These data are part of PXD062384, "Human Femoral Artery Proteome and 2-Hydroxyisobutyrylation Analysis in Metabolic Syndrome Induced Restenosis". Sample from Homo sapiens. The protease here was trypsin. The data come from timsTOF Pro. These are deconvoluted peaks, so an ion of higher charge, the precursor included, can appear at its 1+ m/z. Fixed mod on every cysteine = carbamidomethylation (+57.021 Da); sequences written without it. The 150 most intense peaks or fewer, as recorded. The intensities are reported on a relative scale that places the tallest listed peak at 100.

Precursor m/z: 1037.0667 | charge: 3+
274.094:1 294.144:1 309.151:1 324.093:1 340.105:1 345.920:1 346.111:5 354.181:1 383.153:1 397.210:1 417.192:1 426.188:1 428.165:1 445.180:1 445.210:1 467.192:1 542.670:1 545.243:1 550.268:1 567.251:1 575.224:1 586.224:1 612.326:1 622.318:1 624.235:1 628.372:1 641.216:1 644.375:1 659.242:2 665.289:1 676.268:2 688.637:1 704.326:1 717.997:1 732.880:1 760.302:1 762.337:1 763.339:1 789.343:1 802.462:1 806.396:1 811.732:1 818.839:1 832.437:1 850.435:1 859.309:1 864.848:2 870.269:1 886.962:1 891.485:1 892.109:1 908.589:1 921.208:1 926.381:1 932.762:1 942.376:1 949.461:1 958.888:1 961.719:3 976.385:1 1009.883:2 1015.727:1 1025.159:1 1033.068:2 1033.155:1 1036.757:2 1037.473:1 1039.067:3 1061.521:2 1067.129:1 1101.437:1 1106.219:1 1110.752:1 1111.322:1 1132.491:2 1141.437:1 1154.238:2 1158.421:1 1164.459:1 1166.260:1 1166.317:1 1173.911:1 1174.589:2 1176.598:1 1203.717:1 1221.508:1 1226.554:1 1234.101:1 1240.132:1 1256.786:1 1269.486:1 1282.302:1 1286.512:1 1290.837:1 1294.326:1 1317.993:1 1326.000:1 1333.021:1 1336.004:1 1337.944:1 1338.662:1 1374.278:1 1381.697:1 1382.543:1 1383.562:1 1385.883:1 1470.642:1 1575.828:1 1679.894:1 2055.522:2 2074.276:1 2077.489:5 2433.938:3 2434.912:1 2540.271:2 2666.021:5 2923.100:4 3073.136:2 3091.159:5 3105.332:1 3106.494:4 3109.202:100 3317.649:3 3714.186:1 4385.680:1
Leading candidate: GQCVNTPGDFECKCDEGYESGFM[Oxidation]M[Oxidation]MK [20%]; else GQCVNTPGDFECKCDEGYESGFM[Oxidation]MM[Oxidation]K [20%]; else GQCVNTPGDFECKCDEGYESGFMM[Oxidation]M[Oxidation]K [15%]
Positional isomers that this scan does not fully resolve.
Neutral mass: 3108.178 Da
Assigned peaks (top candidate): 1333.02 (y22 2+), 1382.54 (y23 2+ +V), 346.11 (b3 +GQC), 445.18 (b4 +V), 1269.49 (b22 2+), 428.17 (b4-NH3), 1158.42 (b20-H2O 2+), 417.19 (a4), 1015.73 (p-CH4SO 3+)